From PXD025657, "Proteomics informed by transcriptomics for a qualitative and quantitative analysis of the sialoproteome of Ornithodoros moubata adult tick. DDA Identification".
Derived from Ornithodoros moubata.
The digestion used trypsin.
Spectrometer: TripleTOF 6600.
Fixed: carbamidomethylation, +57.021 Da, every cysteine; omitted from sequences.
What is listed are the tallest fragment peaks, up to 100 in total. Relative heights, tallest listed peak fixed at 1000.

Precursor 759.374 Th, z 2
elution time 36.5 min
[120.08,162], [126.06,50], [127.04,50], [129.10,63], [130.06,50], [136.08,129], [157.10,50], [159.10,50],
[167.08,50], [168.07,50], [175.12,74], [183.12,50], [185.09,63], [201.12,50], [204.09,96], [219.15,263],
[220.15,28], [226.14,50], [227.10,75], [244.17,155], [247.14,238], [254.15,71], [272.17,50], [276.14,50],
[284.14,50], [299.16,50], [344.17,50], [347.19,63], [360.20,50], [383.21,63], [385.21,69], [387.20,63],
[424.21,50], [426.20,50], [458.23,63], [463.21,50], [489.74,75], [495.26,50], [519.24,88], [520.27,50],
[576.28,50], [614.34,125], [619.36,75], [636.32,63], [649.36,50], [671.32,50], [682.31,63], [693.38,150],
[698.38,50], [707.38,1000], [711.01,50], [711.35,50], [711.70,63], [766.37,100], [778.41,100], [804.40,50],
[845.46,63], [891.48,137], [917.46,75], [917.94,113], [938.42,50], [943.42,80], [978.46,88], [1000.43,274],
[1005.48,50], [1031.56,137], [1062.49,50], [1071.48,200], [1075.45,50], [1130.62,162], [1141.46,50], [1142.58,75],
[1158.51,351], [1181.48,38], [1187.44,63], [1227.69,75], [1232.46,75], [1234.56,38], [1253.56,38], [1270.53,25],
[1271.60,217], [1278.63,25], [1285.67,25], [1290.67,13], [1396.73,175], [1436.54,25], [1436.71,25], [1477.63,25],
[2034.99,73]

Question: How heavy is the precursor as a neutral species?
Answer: 1516.733 Da. Working: subtract the proton mass 1.00728 from the m/z, then multiply by 2.

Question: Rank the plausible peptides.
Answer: FVLSAGNFYGDAEK - strong, 90%

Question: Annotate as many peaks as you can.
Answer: {"1158.51": "y11", "1000.43": "y9", "219.15": "a2", "247.14": "b2", "1271.60": "y12", "1071.48": "y10", "120.08": "immonium F", "136.08": "immonium Y", "519.24": "y5", "943.42": "y8", "347.19": "y3", "682.31": "y6", "463.21": "y8-H2O 2+", "1253.56": "y12-H2O"}

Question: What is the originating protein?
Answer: Calreticulin (A0A1Z5KY37), residues 48 to 61.

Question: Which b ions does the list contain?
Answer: b2.

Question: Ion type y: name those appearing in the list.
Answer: y3, y5, y6, y8, y9, y10, y11 and y12.

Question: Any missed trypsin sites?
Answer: No missed sites.